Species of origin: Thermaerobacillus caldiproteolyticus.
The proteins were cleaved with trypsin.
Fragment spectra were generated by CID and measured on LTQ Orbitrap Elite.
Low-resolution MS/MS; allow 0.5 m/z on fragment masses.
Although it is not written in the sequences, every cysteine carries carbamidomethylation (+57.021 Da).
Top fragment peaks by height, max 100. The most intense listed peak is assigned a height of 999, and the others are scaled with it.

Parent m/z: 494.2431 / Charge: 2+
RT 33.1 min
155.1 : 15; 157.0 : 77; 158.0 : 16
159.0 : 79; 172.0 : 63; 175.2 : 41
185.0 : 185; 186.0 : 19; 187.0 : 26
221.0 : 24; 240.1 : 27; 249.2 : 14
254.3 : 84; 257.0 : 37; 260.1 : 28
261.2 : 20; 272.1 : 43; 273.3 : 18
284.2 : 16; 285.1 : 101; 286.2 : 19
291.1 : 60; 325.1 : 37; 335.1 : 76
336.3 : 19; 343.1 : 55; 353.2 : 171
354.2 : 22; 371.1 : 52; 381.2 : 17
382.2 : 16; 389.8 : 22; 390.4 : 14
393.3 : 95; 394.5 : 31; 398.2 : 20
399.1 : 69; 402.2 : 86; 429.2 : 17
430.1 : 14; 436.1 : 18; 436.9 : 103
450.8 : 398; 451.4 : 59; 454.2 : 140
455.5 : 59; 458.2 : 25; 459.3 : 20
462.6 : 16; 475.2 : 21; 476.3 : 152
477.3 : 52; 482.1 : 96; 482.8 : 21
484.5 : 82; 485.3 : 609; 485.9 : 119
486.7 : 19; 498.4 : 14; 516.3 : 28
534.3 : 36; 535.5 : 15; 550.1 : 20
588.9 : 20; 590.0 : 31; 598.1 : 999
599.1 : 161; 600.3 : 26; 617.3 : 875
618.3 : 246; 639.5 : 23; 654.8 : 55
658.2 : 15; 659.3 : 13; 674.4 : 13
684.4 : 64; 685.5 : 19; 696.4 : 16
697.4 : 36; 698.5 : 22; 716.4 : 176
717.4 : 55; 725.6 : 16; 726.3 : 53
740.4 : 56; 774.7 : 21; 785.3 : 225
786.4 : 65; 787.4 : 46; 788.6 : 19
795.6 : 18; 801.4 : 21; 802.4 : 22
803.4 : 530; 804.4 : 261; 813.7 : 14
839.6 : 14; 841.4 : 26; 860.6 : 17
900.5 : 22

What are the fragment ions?
- y5, 617.3
- precursor-H2O^2+, 485.3
- y7, 803.4
- y8^2+, 450.8
- y7 M+1, 804.4
- y5 M+1, 618.3
- y7-H2O, 785.3
- b2, 185.0
- y6, 716.4
- b4-H2O, 353.2
- y4, 454.2
- y7-H2O^2+, 393.3
- y7^2+, 402.2
- a2, 157.0
- y3, 291.1
- y6 M+1, 717.4
- b4, 371.1
- b3, 272.1
- b6, 697.4
- b5, 534.3
- b5-H2O, 516.3
- b8, 841.4
- y8, 900.5
- b4-H2O M+1, 354.2

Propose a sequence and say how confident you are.
  SPSVYYSGK, probability 99%

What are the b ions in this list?
b2, b3, b4, b5, b6 and b8.

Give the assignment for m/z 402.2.
The peak at m/z 402.2 is the ion y7^2+, which here means the last 7 residues (SVYYSGK), charge 2+.